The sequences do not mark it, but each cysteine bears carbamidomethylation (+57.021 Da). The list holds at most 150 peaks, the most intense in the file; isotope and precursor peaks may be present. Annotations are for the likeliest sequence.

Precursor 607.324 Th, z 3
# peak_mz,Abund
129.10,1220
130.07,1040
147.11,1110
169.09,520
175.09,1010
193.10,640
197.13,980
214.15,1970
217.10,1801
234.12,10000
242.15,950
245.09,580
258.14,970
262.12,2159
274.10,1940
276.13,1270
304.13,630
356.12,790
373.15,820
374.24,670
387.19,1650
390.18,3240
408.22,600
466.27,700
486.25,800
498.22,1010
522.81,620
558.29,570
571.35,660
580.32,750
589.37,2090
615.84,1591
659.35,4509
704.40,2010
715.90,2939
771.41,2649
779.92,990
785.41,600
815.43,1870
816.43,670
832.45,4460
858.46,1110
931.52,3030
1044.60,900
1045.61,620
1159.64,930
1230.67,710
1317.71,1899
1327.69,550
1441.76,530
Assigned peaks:
y1 147.11
y3 374.24
y5 589.37
y6 704.40
y7 832.45
y8 931.52
y8²⁺ 466.27
y9 1044.60
y9²⁺ 522.81
y10 1159.64
y10²⁺ 580.32
y11 1230.67
y11²⁺ 615.84
y12 1317.71
y12²⁺ 659.35
y13²⁺ 715.90
y14²⁺ 779.92
b2 262.12
b3 390.18
y1-H2O 129.10
y2-NH3 258.14
y5-H2O 571.35
y7-NH3 815.43
y7-NH3²⁺ 408.22
y14-NH3²⁺ 771.41
b2-NH3 245.09
b3-NH3 373.15
a2 234.12
int. QI-CO 214.15
int. QI 242.15
int. SAD 274.10
int. FQ 276.13
int. ISAD 387.19
y7-NH3 13C 816.43
y9 13C 1045.61
Best hit: NFQISADLVQDSKVQK
Estimated confidence: 0.99
Elemental formula: C79H130N22O27; Calculated monoisotopic mass: 1818.9476 Da; Cleavages seen: 12 of 15; Observed mass: 1818.950 Da; Order not fixed by the main ion series: N1-F2, S12-K13, V14-Q15

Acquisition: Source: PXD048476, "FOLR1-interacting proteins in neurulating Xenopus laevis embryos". Origin (species): Xenopus laevis. The proteins underwent trypsin digestion. Run on Q Exactive.